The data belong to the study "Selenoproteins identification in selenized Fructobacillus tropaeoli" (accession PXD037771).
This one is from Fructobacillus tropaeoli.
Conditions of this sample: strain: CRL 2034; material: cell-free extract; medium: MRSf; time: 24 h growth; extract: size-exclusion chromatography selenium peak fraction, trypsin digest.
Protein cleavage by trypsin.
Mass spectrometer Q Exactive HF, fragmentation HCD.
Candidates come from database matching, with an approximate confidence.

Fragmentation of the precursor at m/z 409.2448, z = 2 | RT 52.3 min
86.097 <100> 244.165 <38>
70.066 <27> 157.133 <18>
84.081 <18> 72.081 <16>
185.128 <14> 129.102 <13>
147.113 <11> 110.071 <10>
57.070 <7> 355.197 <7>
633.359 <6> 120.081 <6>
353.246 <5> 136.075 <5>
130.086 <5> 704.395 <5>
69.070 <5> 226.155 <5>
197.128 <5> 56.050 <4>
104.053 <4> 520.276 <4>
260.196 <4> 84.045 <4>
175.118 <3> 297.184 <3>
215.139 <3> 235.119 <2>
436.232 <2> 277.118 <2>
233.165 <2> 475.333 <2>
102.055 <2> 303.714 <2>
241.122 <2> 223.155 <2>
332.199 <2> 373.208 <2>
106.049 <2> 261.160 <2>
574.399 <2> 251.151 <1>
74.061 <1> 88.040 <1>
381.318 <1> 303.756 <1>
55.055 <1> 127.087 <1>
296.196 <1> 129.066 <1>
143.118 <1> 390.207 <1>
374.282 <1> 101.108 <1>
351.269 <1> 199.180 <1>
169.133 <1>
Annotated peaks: 147.113 y1 | 244.165 y2 | 373.208 y3 | 520.276 y4 | 633.359 y5 | 704.395 y6 | 185.128 b2 | 129.102 y1-H2O | 130.086 y1-NH3 | 226.155 y2-H2O | 355.197 y3-H2O | 157.133 a2 | 233.165 int LF-CO | 261.160 int LF | 277.118 int FE | 332.199 int ALF | 70.066 imm P | 84.045 imm E-H2O | 84.081 imm K-NH3 | 86.097 imm L/I | 101.108 imm K | 102.055 imm E | 120.081 imm F
Call: IALFEPK
Estimated confidence: 99%
Mods: none
Formula: C40H64N8O10
Precursor error: +0.6 ppm
Intensity explained: 73%
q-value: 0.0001
Protein: Cell division protein SepF (sepF, A0A3F3GYP4)
Position in protein: 61-67
Species: Fructobacillus tropaeoli
Neutral mass: 816.475 Da